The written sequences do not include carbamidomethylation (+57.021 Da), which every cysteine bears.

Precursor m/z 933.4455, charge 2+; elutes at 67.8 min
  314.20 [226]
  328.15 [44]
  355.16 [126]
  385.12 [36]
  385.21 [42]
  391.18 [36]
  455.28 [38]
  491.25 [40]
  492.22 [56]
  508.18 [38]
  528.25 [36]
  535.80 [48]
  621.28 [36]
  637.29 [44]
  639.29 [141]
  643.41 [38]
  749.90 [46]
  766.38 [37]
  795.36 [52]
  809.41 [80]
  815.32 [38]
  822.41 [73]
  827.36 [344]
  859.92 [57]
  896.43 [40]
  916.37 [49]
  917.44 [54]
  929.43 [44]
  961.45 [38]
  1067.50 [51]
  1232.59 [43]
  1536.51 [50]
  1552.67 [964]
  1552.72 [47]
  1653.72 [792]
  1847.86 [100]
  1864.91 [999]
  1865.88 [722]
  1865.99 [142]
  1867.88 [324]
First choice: IVTPEQMEEAVFTDEK - 90%
PTMs: none | Formula: C81H128N18O30S | Calculated mass: 1864.8764 Da | Precursor mass error: +0.0 ppm | Share of listed intensity explained: 56% | Bond coverage: 7 of 15 | Measured neutral mass: 1864.876 Da
Peak annotations:
  314.20 [226] = b3
  328.15 [44] = n/a
  355.16 [126] = n/a
  385.12 [36] = n/a
  385.21 [42] = n/a
  391.18 [36] = y3
  455.28 [38] = n/a
  491.25 [40] = n/a
  492.22 [56] = y4
  508.18 [38] = n/a
  528.25 [36] = n/a
  535.80 [48] = n/a
  621.28 [36] = y5-H2O
  637.29 [44] = n/a
  639.29 [141] = y5
  643.41 [38] = n/a
  749.90 [46] = n/a
  766.38 [37] = n/a
  795.36 [52] = n/a
  809.41 [80] = y7
  815.32 [38] = n/a
  822.41 [73] = n/a
  827.36 [344] = y14++
  859.92 [57] = n/a
  896.43 [40] = n/a
  916.37 [49] = n/a
  917.44 [54] = n/a
  929.43 [44] = n/a
  961.45 [38] = n/a
  1067.50 [51] = y9
  1232.59 [43] = n/a
  1536.51 [50] = n/a
  1552.67 [964] = y13
  1552.72 [47] = n/a
  1653.72 [792] = y14
  1847.86 [100] = n/a
  1864.91 [999] = n/a
  1865.88 [722] = precursor
  1865.99 [142] = n/a
  1867.88 [324] = n/a

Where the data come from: Protein cleavage by trypsin.